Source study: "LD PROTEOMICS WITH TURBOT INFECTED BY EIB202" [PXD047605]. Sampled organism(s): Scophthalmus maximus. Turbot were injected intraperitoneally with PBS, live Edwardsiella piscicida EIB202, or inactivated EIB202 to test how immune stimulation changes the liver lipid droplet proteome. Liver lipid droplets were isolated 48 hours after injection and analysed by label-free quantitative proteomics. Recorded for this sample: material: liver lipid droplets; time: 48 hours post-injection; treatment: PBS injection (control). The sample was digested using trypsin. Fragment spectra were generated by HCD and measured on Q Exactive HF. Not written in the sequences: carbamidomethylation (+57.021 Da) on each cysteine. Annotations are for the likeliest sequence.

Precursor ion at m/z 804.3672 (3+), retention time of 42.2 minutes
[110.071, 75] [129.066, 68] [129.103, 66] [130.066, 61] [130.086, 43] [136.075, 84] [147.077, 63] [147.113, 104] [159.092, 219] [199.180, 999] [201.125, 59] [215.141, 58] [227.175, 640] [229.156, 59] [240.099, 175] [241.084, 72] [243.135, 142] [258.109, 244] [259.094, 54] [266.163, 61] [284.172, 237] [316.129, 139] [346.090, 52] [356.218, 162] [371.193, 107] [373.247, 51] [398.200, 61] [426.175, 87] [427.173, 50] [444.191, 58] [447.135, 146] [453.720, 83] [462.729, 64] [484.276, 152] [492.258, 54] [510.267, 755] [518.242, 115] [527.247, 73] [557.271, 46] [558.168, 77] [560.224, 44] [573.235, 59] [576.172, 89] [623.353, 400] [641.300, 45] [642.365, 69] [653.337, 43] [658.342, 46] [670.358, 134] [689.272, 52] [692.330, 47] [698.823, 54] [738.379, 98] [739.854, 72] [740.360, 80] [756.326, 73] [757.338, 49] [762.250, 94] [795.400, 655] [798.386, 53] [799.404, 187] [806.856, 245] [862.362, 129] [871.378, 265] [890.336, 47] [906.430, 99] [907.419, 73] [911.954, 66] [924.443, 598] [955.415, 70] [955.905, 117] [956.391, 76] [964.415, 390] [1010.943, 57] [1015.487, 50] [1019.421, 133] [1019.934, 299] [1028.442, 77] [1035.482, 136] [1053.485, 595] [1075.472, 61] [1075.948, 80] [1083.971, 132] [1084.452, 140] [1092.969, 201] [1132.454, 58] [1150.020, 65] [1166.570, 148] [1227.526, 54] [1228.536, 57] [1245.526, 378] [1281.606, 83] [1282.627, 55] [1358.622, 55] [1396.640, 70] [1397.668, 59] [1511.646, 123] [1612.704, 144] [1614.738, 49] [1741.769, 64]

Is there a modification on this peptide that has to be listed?
No modifications to list.

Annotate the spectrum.
imm H at 110.071, y1-H2O at 129.103, y1-NH3 at 130.086, y1 at 147.113, imm W at 159.092, a2 at 199.180, int(LE-CO) at 215.141, b2 at 227.175, int(EQ-H2O) at 240.099, int(EE-H2O) at 241.084, int(LE) at 243.135, int(EQ) at 258.109, int(EE) at 259.094, y2-H2O at 266.163, y2 at 284.172, int(WE) at 316.129, int(DDD) at 346.090, b3 at 356.218, int(LEQ) at 371.193, y7++ at 398.200, int(EQW-H2O) at 426.175, int(EQW) at 444.191, int(TDDD) at 447.135, y8-H2O++ at 453.720, y8++ at 462.729, b4 at 484.276, y4-H2O at 492.258, y4 at 510.267, y9-H2O++ at 518.242, y9++ at 527.247, int(LEQW) at 557.271, int(EQWE) at 573.235, y5 at 623.353, y11++ at 641.300, a5 at 642.365, b5-NH3 at 653.337, b5 at 670.358, y12++ at 698.823, y6 at 738.379, y13++ at 756.326, y7 at 795.400, b6 at 799.404, y14++ at 806.856, y15-H2O++ at 862.362, y15++ at 871.378, y8-H2O at 906.430, y8-NH3 at 907.419, y8 at 924.443, y16-H2O++ at 955.415, y16-NH3++ at 955.905, y16++ at 964.415, b8 at 1015.487, y17-H2O++ at 1019.421, y17-NH3++ at 1019.934, y17++ at 1028.442, y9-H2O at 1035.482, y9 at 1053.485, y18-H2O++ at 1083.971, y18-NH3++ at 1084.452, y18++ at 1092.969, y10 at 1166.570, b10-H2O at 1227.526, b10-H2O isotope at 1228.536, b10 at 1245.526, y11 at 1281.606, b11 at 1358.622, y12 at 1396.640, y13 at 1511.646, y14 at 1612.704, y15 at 1741.769

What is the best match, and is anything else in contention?
1. LLEQWETDDDIEEGDLPEHK 99%

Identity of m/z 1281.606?
Ion: y11. m/z: 1281.606. Corresponds to the last 11 residues (DIEEGDLPEHK), charge 1+.

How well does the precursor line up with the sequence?
m/z calculated: 804.3677. Resulting error: -0.6 ppm.

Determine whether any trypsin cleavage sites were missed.
Zero missed sites.

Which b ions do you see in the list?
b2, b3, b4, b5, b6, b8, b10 and b11.